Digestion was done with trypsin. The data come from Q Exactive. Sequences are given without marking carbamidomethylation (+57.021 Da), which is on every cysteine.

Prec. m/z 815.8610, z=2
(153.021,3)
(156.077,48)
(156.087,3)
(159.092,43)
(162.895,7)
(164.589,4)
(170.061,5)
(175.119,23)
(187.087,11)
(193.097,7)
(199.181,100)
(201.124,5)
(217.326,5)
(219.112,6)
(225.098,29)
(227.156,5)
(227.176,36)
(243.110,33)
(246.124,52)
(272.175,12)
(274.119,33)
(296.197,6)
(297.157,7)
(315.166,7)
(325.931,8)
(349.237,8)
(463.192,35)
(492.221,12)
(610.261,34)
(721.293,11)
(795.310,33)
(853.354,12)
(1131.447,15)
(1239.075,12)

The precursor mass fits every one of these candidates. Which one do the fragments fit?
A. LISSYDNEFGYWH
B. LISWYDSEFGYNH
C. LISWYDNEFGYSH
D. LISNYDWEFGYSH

Choice C (LISWYDNEFGYSH). Matched b and y ions stand at 2 for A, 4 for B, 7 for C and 5 for D.

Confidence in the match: confident
Ion assignments: 156.08 y1; 159.09 W immonium; 199.18 a2; 201.12 IS internal; 225.10 y2-H2O; 227.18 b2; 243.11 y2; 246.12 SW-CO internal; 274.12 SW internal; 296.20 b3-H2O; 463.19 y4; 610.26 y5; 721.29 y6-H2O; 853.35 y7; 1131.45 y9